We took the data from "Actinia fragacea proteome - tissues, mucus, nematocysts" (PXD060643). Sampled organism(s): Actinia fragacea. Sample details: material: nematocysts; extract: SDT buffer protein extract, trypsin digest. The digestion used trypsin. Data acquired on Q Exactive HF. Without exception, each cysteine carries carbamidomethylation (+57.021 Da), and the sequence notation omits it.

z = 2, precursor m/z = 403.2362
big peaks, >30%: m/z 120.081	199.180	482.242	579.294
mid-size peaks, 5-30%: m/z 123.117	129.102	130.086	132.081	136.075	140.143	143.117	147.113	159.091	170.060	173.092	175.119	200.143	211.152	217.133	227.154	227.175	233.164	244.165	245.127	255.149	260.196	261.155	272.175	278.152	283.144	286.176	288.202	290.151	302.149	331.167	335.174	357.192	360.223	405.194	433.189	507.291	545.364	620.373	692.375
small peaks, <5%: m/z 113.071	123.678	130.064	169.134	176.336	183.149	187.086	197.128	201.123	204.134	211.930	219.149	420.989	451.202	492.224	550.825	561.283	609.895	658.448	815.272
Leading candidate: ILPFGMK
Estimated probability: 99%
Other contenders: none
Elemental formula: C39H64N8O8S
Explained intensity: 53%
Backbone bonds with an ion: 6 of 6
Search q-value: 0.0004
Residues the ladder does not order: none
Fragment assignments:
120.081,Imm-F
129.102,y1-H2O+
130.086,y1-NH3+
147.113,y1+
199.180,a2+
217.133,int PF-CO
227.175,b2+
245.127,int PF
278.152,y2+
290.151,y5++
302.149,int PFG
335.174,y3+
433.189,int PFGM
482.242,y4+
579.294,y5+
692.375,y6+